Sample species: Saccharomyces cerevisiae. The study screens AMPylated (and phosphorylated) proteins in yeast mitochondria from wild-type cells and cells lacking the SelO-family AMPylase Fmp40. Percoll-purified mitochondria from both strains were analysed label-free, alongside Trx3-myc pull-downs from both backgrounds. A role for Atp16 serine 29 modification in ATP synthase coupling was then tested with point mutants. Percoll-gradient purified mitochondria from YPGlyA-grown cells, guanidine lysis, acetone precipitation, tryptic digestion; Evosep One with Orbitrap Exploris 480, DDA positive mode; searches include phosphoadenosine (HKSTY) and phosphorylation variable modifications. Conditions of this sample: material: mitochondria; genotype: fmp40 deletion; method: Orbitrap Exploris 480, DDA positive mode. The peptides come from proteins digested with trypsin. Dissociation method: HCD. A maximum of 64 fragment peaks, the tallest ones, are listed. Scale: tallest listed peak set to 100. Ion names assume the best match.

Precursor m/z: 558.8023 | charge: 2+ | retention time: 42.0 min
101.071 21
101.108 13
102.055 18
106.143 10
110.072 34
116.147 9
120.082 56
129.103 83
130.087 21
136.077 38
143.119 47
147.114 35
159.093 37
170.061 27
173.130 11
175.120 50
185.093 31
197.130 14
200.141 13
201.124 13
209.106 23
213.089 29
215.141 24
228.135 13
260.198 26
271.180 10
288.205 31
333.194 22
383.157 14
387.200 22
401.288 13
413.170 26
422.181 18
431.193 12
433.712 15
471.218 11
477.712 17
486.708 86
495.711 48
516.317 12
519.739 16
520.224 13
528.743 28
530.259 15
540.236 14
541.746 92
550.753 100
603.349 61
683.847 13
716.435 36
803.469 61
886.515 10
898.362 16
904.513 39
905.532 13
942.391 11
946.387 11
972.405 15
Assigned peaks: 175.120 is y1 +R; 288.205 is y2 +L; 516.317 is y4 +VE; 603.349 is y5 +S; 716.435 is y6 +L; 803.469 is y7 +S; 904.513 is y8 +T; 213.089 is b2 +DP; 271.180 is y2-NH3; 383.157 is b4-H2O; 185.093 is a2; 102.055 is immonium E
Shortlist: {"DPTSLSVELR": 0.99}
Mods: none | Monoisotopic mass: 1115.5823 Da | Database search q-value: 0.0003 | Protein: Glutamyl-tRNA(Gln) amidotransferase subunit A, mitochondrial (HER2, Q03557) | Protein's organism: Saccharomyces cerevisiae | Neutral mass: 1115.590 Da | Order not fixed by the main ion series: D1-P2, V7-E8